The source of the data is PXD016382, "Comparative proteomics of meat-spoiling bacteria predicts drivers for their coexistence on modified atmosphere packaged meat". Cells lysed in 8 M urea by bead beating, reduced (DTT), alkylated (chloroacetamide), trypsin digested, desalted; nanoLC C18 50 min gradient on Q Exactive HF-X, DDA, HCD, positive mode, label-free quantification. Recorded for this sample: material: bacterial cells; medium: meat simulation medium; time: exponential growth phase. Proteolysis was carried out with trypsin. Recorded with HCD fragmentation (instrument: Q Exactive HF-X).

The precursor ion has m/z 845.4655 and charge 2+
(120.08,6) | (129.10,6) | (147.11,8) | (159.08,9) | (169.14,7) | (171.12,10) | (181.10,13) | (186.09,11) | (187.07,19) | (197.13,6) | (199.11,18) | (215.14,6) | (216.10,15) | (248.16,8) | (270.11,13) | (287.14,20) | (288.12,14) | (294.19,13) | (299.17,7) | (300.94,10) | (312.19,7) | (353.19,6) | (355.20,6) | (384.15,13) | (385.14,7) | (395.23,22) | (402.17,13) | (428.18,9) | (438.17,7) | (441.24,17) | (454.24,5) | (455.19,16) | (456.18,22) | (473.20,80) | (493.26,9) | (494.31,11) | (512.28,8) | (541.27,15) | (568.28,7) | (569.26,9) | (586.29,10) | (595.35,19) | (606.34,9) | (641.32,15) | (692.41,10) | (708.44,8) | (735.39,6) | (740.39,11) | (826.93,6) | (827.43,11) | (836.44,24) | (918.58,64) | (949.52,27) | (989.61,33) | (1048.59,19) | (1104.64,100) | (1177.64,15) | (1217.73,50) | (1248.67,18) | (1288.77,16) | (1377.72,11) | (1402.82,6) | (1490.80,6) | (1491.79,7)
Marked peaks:
  147.11 y1
  248.16 y2
  395.23 y3
  595.35 y5
  708.44 y6
  918.58 y8
  989.61 y9
  1104.64 y10
  1217.73 y11
  1288.77 y12
  1402.82 y13
  187.07 b2
  288.12 b3
  402.17 b4
  473.20 b5
  586.29 b6
  129.10 y1-H2O
  270.11 b3-H2O
  384.15 b4-H2O
  385.14 b4-NH3
  455.19 b5-H2O
  456.18 b5-NH3
  568.28 b6-H2O
  569.26 b6-NH3
  159.08 a2
  186.09 internal-NA
  197.13 internal-LT-H2O
  215.14 internal-LT
  216.10 internal-TN
  287.14 internal-ATN
  299.17 internal-NAI
  120.08 immonium F
Best hit: DATNAIDAPLLTVFTK
How sure: 99%
Competing matches: -
Modified residues: none; Calculated mass: 1688.8985 Da; Cleavages seen: 12 of 15; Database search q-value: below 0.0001; Protein match: tetrahydrofolate synthase (KIJ07_06420, A0ABS7V4N6); Location: 162-177; Observed mass: 1688.916 Da; Order not fixed by the main ion series: D1-A2, P9-L10, T12-V13